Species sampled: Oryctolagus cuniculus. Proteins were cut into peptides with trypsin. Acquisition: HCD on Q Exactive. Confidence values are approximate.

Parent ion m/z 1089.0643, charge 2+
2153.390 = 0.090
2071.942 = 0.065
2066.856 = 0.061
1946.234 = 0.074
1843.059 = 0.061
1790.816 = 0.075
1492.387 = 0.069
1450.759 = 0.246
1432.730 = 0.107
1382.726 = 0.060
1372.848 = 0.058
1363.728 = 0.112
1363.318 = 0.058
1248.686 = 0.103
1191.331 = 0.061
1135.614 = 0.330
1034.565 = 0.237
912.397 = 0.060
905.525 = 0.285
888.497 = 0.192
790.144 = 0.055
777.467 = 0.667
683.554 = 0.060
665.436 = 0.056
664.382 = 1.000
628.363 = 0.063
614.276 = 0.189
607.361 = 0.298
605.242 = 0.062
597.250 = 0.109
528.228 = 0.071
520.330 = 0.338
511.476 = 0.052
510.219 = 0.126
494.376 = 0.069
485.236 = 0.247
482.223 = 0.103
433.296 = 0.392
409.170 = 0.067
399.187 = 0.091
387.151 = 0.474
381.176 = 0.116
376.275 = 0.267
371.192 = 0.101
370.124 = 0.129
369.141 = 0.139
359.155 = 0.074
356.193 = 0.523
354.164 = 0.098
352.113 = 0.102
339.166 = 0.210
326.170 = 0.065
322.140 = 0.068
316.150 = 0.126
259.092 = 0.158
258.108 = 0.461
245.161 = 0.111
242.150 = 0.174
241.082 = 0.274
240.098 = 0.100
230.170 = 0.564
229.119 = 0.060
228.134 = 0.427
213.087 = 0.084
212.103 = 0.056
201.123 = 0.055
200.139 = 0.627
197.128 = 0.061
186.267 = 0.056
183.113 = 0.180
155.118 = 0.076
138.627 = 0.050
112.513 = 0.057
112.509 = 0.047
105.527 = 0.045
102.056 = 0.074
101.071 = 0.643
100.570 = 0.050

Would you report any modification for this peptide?
Yep: a TMT 6/10/11-plex tag on K18.

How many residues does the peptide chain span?
18 residues long.

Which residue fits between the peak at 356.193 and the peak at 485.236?
Measured gap 129.043 versus residue mass 129.043: a match to glutamate (E).

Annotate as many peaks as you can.
101.071: Q immonium, 102.056: E immonium, 183.113: int(IS-H2O), 200.139: a2+, 201.123: int(IS), 228.134: b2+, 229.119: int(DL), 230.170: cleaved tag, 240.098: int(QE-H2O), 241.082: int(EE-H2O), 242.150: int(LQ), 258.108: int(QE), 259.092: int(EE), 316.150: int(ISD), 339.166: b3-NH3+, 356.193: b3+, 359.155: int(TEQ), 369.141: int(QEE-H2O), 371.192: int(LQE), 376.275: y1+, 387.151: int(QEE), 433.296: y2+, 485.236: b4+, 520.330: y3+, 597.250: b5-NH3+, 607.361: y4+, 614.276: b5+, 664.382: y5+, 777.467: y6+, 888.497: y7-NH3+, 905.525: y7+, 912.397: b8-NH3+, 1034.565: y8+, 1135.614: y9+, 1363.728: y11+, 1450.759: y12+

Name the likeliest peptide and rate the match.
- NLQEEISDLTEQLGSSGK(tmt), secure, 99%

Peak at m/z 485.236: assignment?
Identity of m/z 485.236: b4+ - the first 4 residues (NLQE), charge 1+.